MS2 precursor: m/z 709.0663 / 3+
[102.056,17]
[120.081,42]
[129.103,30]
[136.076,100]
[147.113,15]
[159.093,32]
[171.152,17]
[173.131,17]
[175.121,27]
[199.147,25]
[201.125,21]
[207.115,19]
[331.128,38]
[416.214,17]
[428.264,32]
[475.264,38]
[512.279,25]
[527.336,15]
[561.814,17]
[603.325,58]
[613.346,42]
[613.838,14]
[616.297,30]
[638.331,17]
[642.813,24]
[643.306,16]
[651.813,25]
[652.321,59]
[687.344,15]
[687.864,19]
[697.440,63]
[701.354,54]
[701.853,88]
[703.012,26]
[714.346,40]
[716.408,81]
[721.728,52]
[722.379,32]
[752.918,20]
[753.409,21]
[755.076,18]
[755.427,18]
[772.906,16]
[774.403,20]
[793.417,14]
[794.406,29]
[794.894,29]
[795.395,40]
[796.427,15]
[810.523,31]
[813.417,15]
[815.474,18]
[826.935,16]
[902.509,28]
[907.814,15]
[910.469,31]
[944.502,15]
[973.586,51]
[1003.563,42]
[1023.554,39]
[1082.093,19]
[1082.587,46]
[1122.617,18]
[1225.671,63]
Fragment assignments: 716.408 -> y7, 603.325 -> y6, 120.081 -> immonium F, 1003.563 -> y10, 714.346 -> b6, 1023.554 -> b9, 475.264 -> y5, 910.469 -> b8, 902.509 -> y9, 175.121 -> y1, 512.279 -> b9++, 753.409 -> b14-NH3++, 752.918 -> b14-H2O++, 815.474 -> y8, 1122.617 -> b10, 561.814 -> b10++
Matches: {"FMGQHIPVLVTSVLQTAAGR": 0.99}
PTMs: none
Calculated mass: 2124.1514 Da
Matched intensity: 27%
Bonds covered: 10 of 19
From protein: PIN domain protein (DEACI_0696, A0A8S0XV71)
Location: 347-366
Species: Acididesulfobacillus acetoxydans
Order taken from the database: F1-I6, P7-V8, T16-G19
Likely interfering peptide: TGGDIYIGIVGPVR, 2+, precursor 708.91. Ions: 331.128 -> b4, 428.264 -> y4, 527.336 -> y5, 697.440 -> y7, 810.523 -> y8, 973.586 -> y9

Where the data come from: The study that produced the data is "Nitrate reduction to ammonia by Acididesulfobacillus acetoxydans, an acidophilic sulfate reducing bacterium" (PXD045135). The sample under study is from Acididesulfobacillus acetoxydans. Sample conditions: strain: DSM 29876; material: cells; medium: anoxic basal medium with glycerol and yeast extract; time: mid-exponential phase; treatment: nitrate as electron acceptor (20 mM nitrate). Digestion was done with trypsin. Instrument and fragmentation method: Orbitrap Exploris 480, HCD.